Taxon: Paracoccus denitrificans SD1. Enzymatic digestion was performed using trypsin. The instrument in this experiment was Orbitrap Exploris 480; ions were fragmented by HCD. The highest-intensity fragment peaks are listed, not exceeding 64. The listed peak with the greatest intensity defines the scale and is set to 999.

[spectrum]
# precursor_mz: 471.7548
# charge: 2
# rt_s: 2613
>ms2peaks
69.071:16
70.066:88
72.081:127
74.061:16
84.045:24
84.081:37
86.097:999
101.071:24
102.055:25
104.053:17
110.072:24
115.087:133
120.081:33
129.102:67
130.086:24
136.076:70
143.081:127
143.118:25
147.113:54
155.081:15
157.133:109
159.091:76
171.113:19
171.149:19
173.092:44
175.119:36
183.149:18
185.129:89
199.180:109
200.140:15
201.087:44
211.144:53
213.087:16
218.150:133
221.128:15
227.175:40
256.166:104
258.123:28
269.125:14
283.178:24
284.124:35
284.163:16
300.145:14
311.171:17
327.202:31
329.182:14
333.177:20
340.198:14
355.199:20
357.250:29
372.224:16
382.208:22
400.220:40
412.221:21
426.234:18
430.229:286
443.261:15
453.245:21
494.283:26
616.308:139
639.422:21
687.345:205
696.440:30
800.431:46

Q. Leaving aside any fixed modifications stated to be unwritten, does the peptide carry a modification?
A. No, there is none to report.

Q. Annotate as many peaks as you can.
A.
* 147.113 = y1 +K
* 218.150 = y2 +A
* 333.177 = y3 +D
* 430.229 = y4 +P
* 616.308 = y5 +W
* 687.345 = y6 +A
* 800.431 = y7 +I
* 143.081 = b2 +AA
* 256.166 = b3 +I
* 327.202 = b4 +A
* 129.102 = y1-H2O
* 130.086 = y1-NH3
* 200.140 = y2-H2O
* 412.221 = y4-H2O
* 300.145 = y5-NH3 2+
* 115.087 = a2
* 157.133 = internal AI-CO
* 185.129 = internal AI
* 213.087 = internal PD
* 258.123 = internal AW
* 284.124 = internal PDA
* 70.066 = immonium P
* 84.081 = immonium K-NH3
* 86.097 = immonium L/I
* 159.091 = immonium W

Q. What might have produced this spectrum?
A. AAIAWPDAK (99%)